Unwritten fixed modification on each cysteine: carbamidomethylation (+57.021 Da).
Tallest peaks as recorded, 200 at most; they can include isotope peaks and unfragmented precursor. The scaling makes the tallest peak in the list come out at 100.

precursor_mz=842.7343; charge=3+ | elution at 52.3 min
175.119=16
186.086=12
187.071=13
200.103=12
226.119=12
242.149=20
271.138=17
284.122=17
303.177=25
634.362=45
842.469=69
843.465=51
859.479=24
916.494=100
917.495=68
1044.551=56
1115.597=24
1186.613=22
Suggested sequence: AEENQTNPADAAQAAQGPQFAIQR
ID confidence: fairly high, 90%
Chemical formula: C105H164N34O39
Calculated monoisotopic mass: 2525.1895 Da
Bond coverage: 8 of 23
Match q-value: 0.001
Ion assignments: 175.119 is y1; 303.177 is y2; 634.362 is y5; 859.479 is y7; 916.494 is y8; 1044.551 is y9; 1115.597 is y10; 1186.613 is y11; 186.086 is int(QG); 187.071 is int(AD); 200.103 is int(AQ); 226.119 is int(PQ); 242.149 is int(IQ); 271.138 is int(AAQ); 284.122 is int(PAD); 917.495 is y8 iso1

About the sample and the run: Digest: trypsin. The instrument was Q Exactive.